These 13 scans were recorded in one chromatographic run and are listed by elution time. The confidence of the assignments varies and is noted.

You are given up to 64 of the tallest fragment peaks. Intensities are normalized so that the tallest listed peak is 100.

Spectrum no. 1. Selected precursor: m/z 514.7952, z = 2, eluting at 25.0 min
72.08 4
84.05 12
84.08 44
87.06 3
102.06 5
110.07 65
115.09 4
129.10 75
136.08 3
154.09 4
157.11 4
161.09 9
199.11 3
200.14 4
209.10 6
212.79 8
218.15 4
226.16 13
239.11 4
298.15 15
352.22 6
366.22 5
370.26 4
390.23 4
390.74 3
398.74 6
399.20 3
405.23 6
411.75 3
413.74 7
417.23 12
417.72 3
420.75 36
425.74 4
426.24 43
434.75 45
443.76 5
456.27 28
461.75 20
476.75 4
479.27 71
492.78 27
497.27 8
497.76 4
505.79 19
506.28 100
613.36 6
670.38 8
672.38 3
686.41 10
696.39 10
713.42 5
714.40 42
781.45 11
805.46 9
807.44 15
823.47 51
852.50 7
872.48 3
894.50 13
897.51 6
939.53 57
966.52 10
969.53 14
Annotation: -
Interpretation: unidentified

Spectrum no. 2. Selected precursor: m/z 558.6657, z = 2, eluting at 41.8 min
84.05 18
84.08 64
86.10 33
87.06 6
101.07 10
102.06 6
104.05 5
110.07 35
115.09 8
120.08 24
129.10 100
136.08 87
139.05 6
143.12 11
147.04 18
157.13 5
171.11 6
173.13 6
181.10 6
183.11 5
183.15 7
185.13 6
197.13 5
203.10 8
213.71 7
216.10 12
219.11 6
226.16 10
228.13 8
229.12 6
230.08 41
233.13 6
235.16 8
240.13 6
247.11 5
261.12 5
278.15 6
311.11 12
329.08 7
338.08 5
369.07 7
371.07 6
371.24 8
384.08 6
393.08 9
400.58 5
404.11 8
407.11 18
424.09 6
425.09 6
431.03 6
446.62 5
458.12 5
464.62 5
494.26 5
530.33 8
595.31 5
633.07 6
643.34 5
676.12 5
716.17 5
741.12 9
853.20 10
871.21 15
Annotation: -
Interpretation: unknown

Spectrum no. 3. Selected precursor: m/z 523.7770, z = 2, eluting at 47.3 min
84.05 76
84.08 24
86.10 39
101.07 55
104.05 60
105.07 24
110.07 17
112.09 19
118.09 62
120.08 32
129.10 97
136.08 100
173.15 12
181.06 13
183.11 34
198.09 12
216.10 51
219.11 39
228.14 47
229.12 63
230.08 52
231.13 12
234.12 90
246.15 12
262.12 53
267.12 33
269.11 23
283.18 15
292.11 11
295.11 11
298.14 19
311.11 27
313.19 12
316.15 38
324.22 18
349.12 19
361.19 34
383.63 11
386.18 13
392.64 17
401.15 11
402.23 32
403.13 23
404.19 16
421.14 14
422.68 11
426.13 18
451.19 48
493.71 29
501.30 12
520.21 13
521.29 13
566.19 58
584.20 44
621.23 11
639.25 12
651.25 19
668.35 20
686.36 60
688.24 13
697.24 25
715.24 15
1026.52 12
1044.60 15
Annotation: 234.12 a2 | 686.36 y6 | 262.12 b2 | 361.19 b3 | 120.08 immonium F | 84.08 immonium K-NH3 | 668.35 y6-H2O | 110.07 immonium H | 404.19 y3 | 386.18 y3-H2O
Interpretation: NFVPGKHTF
Assignment confidence: 0.30
Runners-up: none close

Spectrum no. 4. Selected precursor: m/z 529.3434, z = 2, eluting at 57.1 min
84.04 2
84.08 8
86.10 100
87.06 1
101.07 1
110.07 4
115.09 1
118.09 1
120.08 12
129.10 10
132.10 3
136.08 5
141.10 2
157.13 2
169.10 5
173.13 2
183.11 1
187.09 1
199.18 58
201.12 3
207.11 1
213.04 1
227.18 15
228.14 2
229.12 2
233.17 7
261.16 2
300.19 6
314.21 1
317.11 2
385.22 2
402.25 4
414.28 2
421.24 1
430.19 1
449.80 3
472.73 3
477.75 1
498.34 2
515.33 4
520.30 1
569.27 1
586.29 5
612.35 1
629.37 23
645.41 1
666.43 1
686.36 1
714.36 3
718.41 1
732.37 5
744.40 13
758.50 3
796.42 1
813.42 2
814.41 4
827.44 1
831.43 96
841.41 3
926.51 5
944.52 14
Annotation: -
Interpretation: none found

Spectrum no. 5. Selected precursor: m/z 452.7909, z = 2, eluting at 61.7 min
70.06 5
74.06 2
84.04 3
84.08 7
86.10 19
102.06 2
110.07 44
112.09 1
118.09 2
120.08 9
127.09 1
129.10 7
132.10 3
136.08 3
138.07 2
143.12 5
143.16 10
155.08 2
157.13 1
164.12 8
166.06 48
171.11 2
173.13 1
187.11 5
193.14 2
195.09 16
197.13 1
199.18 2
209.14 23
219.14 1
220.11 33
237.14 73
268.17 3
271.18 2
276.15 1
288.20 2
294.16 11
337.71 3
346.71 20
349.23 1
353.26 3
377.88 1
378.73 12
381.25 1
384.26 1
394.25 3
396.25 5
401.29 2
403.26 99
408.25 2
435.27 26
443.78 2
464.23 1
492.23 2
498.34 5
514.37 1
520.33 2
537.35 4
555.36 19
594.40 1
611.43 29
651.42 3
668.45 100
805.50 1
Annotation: 668.45 y6 | 403.26 y7^2 | 237.14 b2 | 110.07 immonium H | 611.43 y5 | 209.14 a2 | 86.10 immonium L/I | 195.09 int(HG) | 378.73 b7-NH3^2 | 294.16 b3 | 70.06 immonium P | 651.42 y6-NH3 | 268.17 int(GPL) | 132.10 y1 | 271.18 y2-NH3 | 443.78 precursor-H2O^2 | 401.29 y3 | 288.20 y2 | 155.08 int(GP) | 594.40 y5-NH3 | 514.37 y4 | 381.25 int(GPLL) | 384.26 y3-NH3 | 805.50 y7 | 112.09 immonium R-NH3 | 276.15 b3-H2O | 127.09 int(GP-CO)
Interpretation: VHGPLLRL
Assignment confidence: 0.99
Runners-up: none close

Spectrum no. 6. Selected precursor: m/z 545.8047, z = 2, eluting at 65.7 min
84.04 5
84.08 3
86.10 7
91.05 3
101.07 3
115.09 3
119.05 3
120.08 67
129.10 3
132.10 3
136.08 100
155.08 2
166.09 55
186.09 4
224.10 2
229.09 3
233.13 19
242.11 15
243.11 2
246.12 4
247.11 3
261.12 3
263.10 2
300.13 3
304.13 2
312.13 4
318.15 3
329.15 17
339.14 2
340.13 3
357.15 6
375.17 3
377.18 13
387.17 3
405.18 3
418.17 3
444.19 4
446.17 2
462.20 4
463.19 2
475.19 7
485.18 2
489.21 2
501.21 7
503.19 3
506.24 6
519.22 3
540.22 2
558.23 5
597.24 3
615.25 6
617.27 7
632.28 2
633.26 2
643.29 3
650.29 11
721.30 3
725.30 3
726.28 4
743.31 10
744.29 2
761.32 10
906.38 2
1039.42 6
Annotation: -
Interpretation: not identified

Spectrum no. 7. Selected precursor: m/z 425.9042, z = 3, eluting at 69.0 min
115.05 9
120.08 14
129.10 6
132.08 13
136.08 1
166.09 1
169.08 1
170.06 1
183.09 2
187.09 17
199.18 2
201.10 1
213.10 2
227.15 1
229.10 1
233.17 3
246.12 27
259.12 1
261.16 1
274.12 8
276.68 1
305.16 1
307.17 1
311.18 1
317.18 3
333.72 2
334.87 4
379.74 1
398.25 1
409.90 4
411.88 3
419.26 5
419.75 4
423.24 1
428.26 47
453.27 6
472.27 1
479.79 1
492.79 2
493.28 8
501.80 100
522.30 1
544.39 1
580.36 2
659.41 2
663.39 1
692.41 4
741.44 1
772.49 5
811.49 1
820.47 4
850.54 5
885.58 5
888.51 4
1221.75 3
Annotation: 501.80 y9^2 | 246.12 a2 | 120.08 immonium F | 274.12 b2 | 493.28 y9-NH3^2 | 453.27 y8^2 | 692.41 y6 | 888.51 y8-NH3 | 334.87 y9^3 | 492.79 y9-H2O^2 | 580.36 int(PGRGLV) | 311.18 int(PGR) | 522.30 y4 | 423.24 y3 | 166.09 y1 | 305.16 y2-NH3
Interpretation: SWPGRGLVTRF
Assignment confidence: 0.95
Runners-up: none close

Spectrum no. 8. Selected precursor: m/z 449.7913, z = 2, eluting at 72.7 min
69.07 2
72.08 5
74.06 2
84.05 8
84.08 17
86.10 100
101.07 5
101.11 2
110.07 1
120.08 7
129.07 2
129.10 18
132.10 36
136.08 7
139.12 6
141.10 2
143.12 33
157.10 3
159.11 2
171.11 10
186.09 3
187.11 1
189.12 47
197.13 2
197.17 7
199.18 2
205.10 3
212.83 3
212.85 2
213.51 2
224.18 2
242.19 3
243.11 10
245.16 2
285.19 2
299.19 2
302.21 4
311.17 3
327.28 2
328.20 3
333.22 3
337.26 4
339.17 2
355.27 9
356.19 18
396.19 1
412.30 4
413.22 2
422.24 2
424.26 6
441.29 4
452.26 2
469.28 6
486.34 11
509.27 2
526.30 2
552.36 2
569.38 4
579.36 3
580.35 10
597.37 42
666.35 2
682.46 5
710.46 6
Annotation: 86.10 immonium L/I | 189.12 y2 | 597.37 b6 | 132.10 y1 | 356.19 int(LGGQ) | 84.08 immonium K-NH3 | 171.11 y2-H2O | 580.35 b6-NH3 | 243.11 int(GGQ) | 355.27 b3 | 84.05 immonium Q-NH3 | 710.46 b7 | 101.07 immonium Q | 682.46 a7 | 302.21 y3 | 441.29 precursor-NH3^2 | 337.26 b3-H2O | 412.30 b4 | 569.38 a6 | 579.36 b6-H2O | 186.09 int(GQ) | 242.19 b2 | 299.19 b6^2 | 327.28 a3 | 101.11 a1 | 224.18 b2-H2O
Interpretation: KLLGGQIGL
Assignment confidence: 0.85
Runners-up: KLLQNIGI (prob. 0.10)

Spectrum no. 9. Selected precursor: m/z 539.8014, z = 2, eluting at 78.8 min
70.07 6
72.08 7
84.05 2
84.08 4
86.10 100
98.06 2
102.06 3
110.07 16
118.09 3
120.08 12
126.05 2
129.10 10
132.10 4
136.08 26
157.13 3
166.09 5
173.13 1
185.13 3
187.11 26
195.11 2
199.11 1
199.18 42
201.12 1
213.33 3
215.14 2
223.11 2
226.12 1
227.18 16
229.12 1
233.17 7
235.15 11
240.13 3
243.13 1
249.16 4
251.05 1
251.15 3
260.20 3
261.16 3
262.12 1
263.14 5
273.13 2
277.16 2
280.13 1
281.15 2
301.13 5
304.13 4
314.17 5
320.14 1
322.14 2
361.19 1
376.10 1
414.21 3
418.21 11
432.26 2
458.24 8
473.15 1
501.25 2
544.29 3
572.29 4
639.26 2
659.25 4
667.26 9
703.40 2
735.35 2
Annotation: -
Interpretation: unassigned

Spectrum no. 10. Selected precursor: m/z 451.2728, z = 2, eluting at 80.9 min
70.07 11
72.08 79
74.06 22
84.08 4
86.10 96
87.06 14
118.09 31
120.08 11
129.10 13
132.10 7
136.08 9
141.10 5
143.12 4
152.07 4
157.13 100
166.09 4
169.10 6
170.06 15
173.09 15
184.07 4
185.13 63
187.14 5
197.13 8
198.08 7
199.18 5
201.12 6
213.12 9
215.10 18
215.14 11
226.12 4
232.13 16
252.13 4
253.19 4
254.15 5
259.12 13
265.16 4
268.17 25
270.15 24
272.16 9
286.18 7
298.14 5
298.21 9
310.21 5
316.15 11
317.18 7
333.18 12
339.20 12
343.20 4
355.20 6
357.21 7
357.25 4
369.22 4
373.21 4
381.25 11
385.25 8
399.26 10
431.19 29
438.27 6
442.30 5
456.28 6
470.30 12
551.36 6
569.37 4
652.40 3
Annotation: 157.13 a2 | 86.10 immonium L/I | 72.08 immonium V | 185.13 b2 | 118.09 y1 | 268.17 int(LTA-H2O) | 74.06 immonium T | 215.10 y2-NH3 | 232.13 y2 | 173.09 int(TA) | 87.06 immonium N | 333.18 y3 | 470.30 b5 | 316.15 y3-NH3 | 215.14 int(LT) | 381.25 b4-H2O | 399.26 b4 | 298.21 b3 | 272.16 int(TAV) | 197.13 int(LT-H2O) | 385.25 int(LTAV) | 286.18 int(LTA) | 201.12 int(VT) | 551.36 b6-H2O | 187.14 int(LT-CO) | 254.15 int(TAV-H2O) | 442.30 a5 | 569.37 b6 | 373.21 int(TAVT) | 652.40 b7-H2O
Interpretation: ALLTAVTNV
Assignment confidence: 0.98
Runners-up: none close

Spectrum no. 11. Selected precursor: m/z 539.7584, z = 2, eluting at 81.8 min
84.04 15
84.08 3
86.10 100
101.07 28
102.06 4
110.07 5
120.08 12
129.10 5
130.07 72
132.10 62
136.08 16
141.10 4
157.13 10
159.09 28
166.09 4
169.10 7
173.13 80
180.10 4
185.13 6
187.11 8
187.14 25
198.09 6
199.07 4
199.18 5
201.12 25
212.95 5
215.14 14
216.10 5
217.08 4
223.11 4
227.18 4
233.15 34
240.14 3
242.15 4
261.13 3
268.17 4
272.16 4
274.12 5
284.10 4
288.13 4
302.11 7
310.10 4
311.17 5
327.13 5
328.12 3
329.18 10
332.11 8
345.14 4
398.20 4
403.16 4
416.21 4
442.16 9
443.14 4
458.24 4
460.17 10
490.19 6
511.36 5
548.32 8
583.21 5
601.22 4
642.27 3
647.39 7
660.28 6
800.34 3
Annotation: 86.10 immonium L/I | 173.13 a2 | 132.10 y1 | 233.15 y2 | 159.09 immonium W | 101.07 immonium Q | 201.12 b2 | 84.04 immonium E-H2O | 215.14 y2-H2O | 460.17 int(QSED) | 329.18 b3 | 332.11 int(SED) | 302.11 int(DW) | 660.28 b6 | 198.09 int(QS-H2O) | 311.17 b3-H2O | 274.12 int(DW-CO) | 327.13 int(QSE-H2O) | 216.10 int(QS) | 416.21 b4 | 398.20 b4-H2O | 102.06 immonium E | 288.13 int(WT) | 199.07 int(SE-H2O) | 242.15 int(LQ) | 345.14 int(QSE) | 217.08 int(SE) | 403.16 int(DWT) | 642.27 b6-H2O
Interpretation: SLQSEDWTL
Assignment confidence: 0.95
Runners-up: none close

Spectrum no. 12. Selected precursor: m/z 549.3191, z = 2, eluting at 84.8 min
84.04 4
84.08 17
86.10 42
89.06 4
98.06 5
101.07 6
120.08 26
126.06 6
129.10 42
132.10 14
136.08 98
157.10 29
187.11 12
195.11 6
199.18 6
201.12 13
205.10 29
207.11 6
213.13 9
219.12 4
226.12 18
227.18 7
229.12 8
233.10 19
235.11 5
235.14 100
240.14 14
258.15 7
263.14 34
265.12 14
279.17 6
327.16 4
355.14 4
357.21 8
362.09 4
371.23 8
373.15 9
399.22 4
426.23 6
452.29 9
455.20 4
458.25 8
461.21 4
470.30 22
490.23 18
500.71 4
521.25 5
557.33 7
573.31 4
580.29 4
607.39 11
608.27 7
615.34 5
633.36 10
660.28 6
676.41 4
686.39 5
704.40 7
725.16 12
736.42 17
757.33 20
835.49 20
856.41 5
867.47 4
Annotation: 235.14 a2 | 136.08 immonium Y | 86.10 immonium L/I | 263.14 b2 | 120.08 immonium F | 470.30 int(VEKI) | 835.49 y7 | 84.08 immonium K-NH3 | 736.42 y6 | 132.10 y1 | 240.14 int(EK-H2O) | 201.12 int(IS) | 607.39 y5 | 357.21 int(VEK) | 371.23 int(EKI) | 229.12 int(VE) | 258.15 int(EK) | 207.11 int(SF-CO) | 279.17 y2 | 235.11 int(SF) | 84.04 immonium E-H2O
Interpretation: VYVEKISFL
Assignment confidence: 0.75
Runners-up: none close

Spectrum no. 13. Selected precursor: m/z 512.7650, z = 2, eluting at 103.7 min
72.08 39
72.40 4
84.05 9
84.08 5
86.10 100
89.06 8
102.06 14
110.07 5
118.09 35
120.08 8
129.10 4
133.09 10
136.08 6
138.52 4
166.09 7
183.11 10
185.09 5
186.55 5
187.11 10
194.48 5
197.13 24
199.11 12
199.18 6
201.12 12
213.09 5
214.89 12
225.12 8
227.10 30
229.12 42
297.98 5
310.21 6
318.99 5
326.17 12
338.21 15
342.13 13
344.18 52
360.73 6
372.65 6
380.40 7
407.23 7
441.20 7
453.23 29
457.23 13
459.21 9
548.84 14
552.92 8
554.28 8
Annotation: 86.10 immonium L/I | 344.18 y3 | 229.12 y2-H2O | 72.08 immonium V | 118.09 y1 | 227.10 int(PE) | 453.23 b4 | 197.13 a2 | 338.21 b3 | 102.06 immonium E | 342.13 int(DPE) | 457.23 int(LDLD) | 326.17 y3-H2O | 199.11 int(PE-CO) | 459.21 y4 | 84.05 a1 | 554.28 y5-H2O | 225.12 b2 | 441.20 y4-H2O | 310.21 a3 | 213.09 int(DP) | 185.09 int(DP-CO)
Interpretation: [Gln->pyro-Glu]-QLLDLDPEV
Assignment confidence: 0.95
Runners-up: none close

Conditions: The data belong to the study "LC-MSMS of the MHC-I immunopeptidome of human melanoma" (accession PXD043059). The sample derives from Homo sapiens. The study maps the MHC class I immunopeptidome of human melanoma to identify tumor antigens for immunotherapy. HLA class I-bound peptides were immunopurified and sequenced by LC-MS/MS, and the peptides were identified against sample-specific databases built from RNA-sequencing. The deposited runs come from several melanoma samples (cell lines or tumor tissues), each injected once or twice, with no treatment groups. Conditions of this sample: extract: MHC class I immunoprecipitated peptides. No protease was used to prepare these peptides. Instrument: orbitrap.